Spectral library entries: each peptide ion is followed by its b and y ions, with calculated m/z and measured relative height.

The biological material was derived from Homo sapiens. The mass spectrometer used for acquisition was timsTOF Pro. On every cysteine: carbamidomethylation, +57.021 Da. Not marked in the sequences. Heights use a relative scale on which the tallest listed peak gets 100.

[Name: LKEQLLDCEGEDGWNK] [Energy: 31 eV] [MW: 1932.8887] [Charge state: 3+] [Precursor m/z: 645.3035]
|| ProductMz || norm. int. || ion ||
|| 261.156 || 58 || y2 ||
|| 371.229 || 29 || b3 ||
|| 499.287 || 70 || b4 ||
|| 504.257 || 68 || y4 ||
|| 547.714 || 66 || y9(2+) ||
|| 565.282 || 81 || b9(2+) ||
|| 612.372 || 63 || b5 ||
|| 619.283 || 38 || y5 ||
|| 725.456 || 40 || b6 ||
|| 744.338 || 100 || b13(2+) ||
|| 748.326 || 39 || y6 ||
|| 805.348 || 74 || y7 ||
|| 840.483 || 31 || b7 ||
|| 910.910 || 37 || y15(2+) ||
|| 934.390 || 24 || y8 ||
|| 1000.513 || 54 || b8 ||
|| 1094.421 || 32 || y9 ||
|| 1129.556 || 21 || b9 ||
|| 1209.448 || 46 || y10 ||

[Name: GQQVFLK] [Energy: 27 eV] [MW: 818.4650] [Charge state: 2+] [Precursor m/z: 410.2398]
|| ProductMz || norm. int. || ion ||
|| 260.197 || 89 || y2 ||
|| 314.146 || 44 || b3 ||
|| 407.265 || 48 || y3 ||
|| 506.334 || 100 || y4 ||
|| 634.392 || 62 || y5 ||

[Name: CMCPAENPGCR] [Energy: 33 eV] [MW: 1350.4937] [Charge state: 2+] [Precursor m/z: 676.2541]
|| ProductMz || norm. int. || ion ||
|| 452.109 || 78 || b3 ||
|| 489.224 || 74 || y4 ||
|| 603.267 || 61 || y5 ||
|| 732.309 || 100 || y6 ||
|| 803.346 || 99 || y7 ||
|| 900.399 || 78 || y8 ||
|| 1060.430 || 91 || y9 ||

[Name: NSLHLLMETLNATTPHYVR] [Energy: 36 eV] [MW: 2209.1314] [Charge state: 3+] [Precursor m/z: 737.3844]
|| ProductMz || norm. int. || ion ||
|| 336.185 || 75 || y5(2+) ||
|| 437.251 || 62 || y3 ||
|| 520.266 || 68 || b9(2+) ||
|| 565.309 || 46 || b5 ||
|| 574.310 || 52 || y4 ||
|| 576.808 || 64 || b10(2+) ||
|| 633.829 || 71 || b11(2+) ||
|| 636.838 || 100 || y11(2+) ||
|| 669.348 || 94 || b12(2+) ||
|| 671.362 || 54 || y5 ||
|| 678.393 || 52 || b6 ||
|| 719.872 || 60 || b13(2+) ||
|| 766.880 || 70 || y13(2+) ||
|| 772.410 || 44 || y6 ||
|| 809.434 || 62 || b7 ||
|| 873.458 || 85 || y7 ||
|| 938.476 || 50 || b8 ||
|| 944.495 || 36 || y8 ||
|| 1039.524 || 27 || b9 ||
|| 1058.538 || 44 || y9 ||
|| 1532.753 || 30 || y13 ||
|| 1645.837 || 68 || y14 ||

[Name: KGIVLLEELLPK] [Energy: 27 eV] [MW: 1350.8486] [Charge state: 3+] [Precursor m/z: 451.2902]
|| ProductMz || norm. int. || ion ||
|| 244.166 || 87 || y2 ||
|| 357.250 || 95 || y3 ||
|| 398.276 || 53 || b4 ||
|| 470.334 || 98 || y4 ||
|| 511.360 || 89 || b5 ||
|| 599.376 || 57 || y5 ||
|| 624.444 || 100 || b6 ||
|| 728.419 || 92 || y6 ||
|| 753.487 || 56 || b7 ||
|| 841.503 || 50 || y7 ||
|| 882.529 || 76 || b8 ||
|| 995.614 || 70 || b9 ||

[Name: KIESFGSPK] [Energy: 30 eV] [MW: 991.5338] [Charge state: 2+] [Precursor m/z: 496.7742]
|| ProductMz || norm. int. || ion ||
|| 244.166 || 71 || y2 ||
|| 371.229 || 34 || b3 ||
|| 388.219 || 31 || y4 ||
|| 535.287 || 55 || y5 ||
|| 622.320 || 51 || y6 ||
|| 749.383 || 42 || b7 ||
|| 751.362 || 100 || y7 ||
|| 846.436 || 35 || b8 ||
|| 864.446 || 37 || y8 ||

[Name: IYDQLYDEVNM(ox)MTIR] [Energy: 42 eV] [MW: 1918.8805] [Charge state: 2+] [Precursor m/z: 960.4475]
|| ProductMz || norm. int. || ion ||
|| 389.251 || 81 || y3 ||
|| 392.182 || 26 || b3 ||
|| 520.240 || 100 || b4 ||
|| 633.324 || 88 || b5 ||
|| 667.327 || 92 || y5 ||
|| 781.370 || 40 || y6 ||
|| 796.388 || 89 || b6 ||
|| 880.438 || 76 || y7 ||
|| 1040.457 || 9 || b8 ||
|| 1124.507 || 62 || y9 ||
|| 1287.571 || 44 || y10 ||

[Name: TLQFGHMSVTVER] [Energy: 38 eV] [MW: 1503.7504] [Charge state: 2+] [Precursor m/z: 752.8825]
|| ProductMz || norm. int. || ion ||
|| 343.198 || 29 || b3 ||
|| 490.266 || 100 || b4 ||
|| 504.278 || 36 || y4 ||
|| 547.287 || 23 || b5 ||
|| 603.346 || 34 || y5 ||
|| 684.346 || 33 || b6 ||
|| 690.378 || 82 || y6 ||
|| 815.387 || 23 || b7 ||
|| 821.419 || 56 || y7 ||
|| 902.419 || 48 || b8 ||
|| 958.477 || 33 || y8 ||
|| 1015.499 || 44 || y9 ||
|| 1102.535 || 26 || b10 ||
|| 1162.567 || 45 || y10 ||
|| 1201.603 || 26 || b11 ||
|| 1290.626 || 33 || y11 ||
|| 1330.646 || 25 || b12 ||

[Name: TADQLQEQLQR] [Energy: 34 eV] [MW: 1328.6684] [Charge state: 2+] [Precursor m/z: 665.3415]
|| ProductMz || norm. int. || ion ||
|| 288.119 || 58 || b3 ||
|| 416.178 || 65 || b4 ||
|| 416.262 || 64 || y3 ||
|| 529.262 || 48 || b5 ||
|| 544.320 || 34 || y4 ||
|| 657.320 || 38 || b6 ||
|| 673.363 || 69 || y5 ||
|| 786.363 || 41 || b7 ||
|| 801.421 || 100 || y6 ||
|| 914.505 || 47 || y7 ||
|| 1042.564 || 27 || y8 ||
|| 1155.564 || 50 || b10 ||

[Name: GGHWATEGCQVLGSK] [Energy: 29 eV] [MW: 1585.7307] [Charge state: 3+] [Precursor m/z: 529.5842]
|| ProductMz || norm. int. || ion ||
|| 234.145 || 94 || y2 ||
|| 252.109 || 98 || b3 ||
|| 291.166 || 51 || y3 ||
|| 404.250 || 50 || y4 ||
|| 438.188 || 82 || b4 ||
|| 503.319 || 53 || y5 ||
|| 509.226 || 64 || b5 ||
|| 592.251 || 35 || b11(2+) ||
|| 610.273 || 46 || b6 ||
|| 631.377 || 66 || y6 ||
|| 739.316 || 45 || b7 ||
|| 791.408 || 36 || y7 ||
|| 796.337 || 100 || b8 ||
|| 848.429 || 37 || y8 ||
|| 956.368 || 36 || b9 ||
|| 977.472 || 54 || y9 ||
|| 1084.427 || 31 || b10 ||